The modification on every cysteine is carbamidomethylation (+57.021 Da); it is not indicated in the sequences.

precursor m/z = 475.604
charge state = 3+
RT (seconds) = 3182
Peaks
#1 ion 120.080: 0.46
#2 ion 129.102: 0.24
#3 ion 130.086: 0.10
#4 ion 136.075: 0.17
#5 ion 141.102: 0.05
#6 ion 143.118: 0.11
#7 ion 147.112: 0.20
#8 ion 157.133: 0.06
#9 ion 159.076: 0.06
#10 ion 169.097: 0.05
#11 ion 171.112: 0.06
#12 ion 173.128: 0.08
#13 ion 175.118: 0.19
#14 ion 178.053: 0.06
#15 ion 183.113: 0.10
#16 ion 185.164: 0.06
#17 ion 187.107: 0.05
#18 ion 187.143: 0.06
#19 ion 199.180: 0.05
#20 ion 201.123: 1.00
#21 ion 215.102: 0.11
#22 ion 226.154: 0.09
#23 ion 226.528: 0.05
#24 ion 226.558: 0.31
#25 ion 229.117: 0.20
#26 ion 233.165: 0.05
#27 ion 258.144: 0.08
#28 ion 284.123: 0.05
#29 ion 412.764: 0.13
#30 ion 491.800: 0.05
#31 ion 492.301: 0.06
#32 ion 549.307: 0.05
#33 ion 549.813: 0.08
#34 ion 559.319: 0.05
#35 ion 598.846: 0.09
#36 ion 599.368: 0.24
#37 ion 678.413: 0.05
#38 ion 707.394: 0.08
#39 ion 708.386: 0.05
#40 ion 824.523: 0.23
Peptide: DLVDSAPKPLLEK, 99%
Modifications: none
Share of listed intensity explained: 59%
Bonds covered: 6 of 12
Measured neutral mass: 1423.790 Da
Explained peaks: 201.123 = a2, 129.102 = y1-H2O, 599.368 = y5, 824.523 = y7, 147.112 = y1, 229.117 = b2, 412.764 = y7 2+, 215.102 = VD internal, 130.086 = y1-NH3, 598.846 = y11 2+, 226.154 = PK internal, 258.144 = y2-H2O, 159.076 = SA internal, 492.301 = y9 2+ 13C, 187.107 = VD-CO internal, 141.102 = AP-CO internal, 549.307 = y10 2+, 169.097 = AP internal, 678.413 = PKPLLE internal, 491.800 = y9 2+

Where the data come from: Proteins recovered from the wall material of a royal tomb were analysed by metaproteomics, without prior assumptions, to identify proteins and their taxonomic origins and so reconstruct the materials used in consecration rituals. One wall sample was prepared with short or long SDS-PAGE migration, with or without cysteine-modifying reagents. Sample details: material: tomb wall material. Enzymatic digestion was performed using trypsin. The data come from Orbitrap Exploris 480.